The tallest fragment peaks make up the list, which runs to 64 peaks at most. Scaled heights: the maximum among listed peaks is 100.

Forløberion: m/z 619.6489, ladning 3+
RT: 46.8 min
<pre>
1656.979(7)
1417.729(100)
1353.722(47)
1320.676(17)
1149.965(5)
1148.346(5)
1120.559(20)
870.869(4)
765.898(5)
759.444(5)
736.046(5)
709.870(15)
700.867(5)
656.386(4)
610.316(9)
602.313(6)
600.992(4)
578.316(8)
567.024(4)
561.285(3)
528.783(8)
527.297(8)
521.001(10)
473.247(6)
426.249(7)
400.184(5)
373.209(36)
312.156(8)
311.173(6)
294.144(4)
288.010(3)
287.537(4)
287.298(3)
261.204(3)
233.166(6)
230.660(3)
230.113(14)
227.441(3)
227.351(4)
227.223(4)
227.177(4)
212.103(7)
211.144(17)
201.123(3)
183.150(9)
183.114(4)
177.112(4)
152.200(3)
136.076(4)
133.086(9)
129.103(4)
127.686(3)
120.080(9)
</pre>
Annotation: 120.08 immonium F; 183.11 a_2; 294.14 b_3-H2O; 312.16 b_3; 426.25 y_4; 527.30 y_5; 578.32 y_11-CH4SO^2+; 610.32 y_11^2+; 1120.56 y_10; 1320.68 y_12; 1353.72 y_13-CH4SO; 1417.73 y_13
Best match: (-17.03)-QVTQPTVGM(+15.99)NFKTPRGP (probable)
Monoisotopic mass: 1855.9251 Da | Mass error: -0.1 ppm | Matched intensity: 48% | Cleavages seen: 7 of 16 | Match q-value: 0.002 | From protein: Small ribosomal subunit protein eS17 (RPS17, P08708) | Order not shown by the fragments: Q1-T3, G8-K12, P14-P17

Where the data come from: The sample under study is from Homo sapiens. The sample: strain: SU-DIPG38; material: cultured cells; health: diffuse intrinsic pontine glioma; medium: tumor stem medium; extract: HLA-A2 peptide pull-down (BB7.2); method: Q Exactive Plus, nanoLC-MS/MS DDA. The peptides under study were measured in the absence of a protease digestion step.